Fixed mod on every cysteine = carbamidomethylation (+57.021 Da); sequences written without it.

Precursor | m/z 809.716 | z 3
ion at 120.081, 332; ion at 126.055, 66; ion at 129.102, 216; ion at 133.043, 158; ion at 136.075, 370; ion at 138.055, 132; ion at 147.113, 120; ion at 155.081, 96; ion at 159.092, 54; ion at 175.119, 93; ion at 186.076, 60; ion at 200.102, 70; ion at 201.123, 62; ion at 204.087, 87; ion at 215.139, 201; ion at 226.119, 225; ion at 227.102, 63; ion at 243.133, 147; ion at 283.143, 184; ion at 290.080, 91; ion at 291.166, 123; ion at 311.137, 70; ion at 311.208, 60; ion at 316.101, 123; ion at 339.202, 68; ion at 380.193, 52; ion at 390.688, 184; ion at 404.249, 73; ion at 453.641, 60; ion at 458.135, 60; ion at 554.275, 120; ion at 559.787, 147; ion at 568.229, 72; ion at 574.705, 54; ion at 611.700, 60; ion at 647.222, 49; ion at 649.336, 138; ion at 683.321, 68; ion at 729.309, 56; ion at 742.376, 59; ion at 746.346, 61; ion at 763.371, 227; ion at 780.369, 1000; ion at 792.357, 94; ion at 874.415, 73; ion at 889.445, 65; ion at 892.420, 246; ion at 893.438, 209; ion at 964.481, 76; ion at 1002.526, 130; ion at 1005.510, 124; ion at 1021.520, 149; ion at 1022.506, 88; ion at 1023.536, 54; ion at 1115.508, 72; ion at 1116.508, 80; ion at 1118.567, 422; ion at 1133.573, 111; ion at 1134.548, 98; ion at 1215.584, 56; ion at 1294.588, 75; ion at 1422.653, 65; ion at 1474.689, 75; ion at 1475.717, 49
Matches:
1. VKDIGNDFLMCEIENGGMLGSK [0.99]
Modifications: only the fixed ones | Bond coverage: 12 of 21 | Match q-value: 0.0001 | Measured neutral mass: 2426.126 Da
Ion assignments: 147.11: y1, 291.17: y3, 404.25: y4, 649.34: y7, 763.37: y8, 892.42: y9, 1005.51: y10, 1134.55: y11, 1294.59: y12, 742.38: b7, 889.45: b8, 1002.53: b9, 1133.57: b10, 1422.65: b12, 129.10: y1-H2O, 746.35: y8-NH3, 874.42: y9-H2O, 120.08: imm. F, 133.04: imm. C(cam)

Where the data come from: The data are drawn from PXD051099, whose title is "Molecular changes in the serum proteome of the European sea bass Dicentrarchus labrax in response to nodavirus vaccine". Source organism: Dicentrarchus labrax. Experimental condition: material: blood serum. Enzyme used for proteolysis: trypsin. The spectra were recorded on Orbitrap Exploris 480.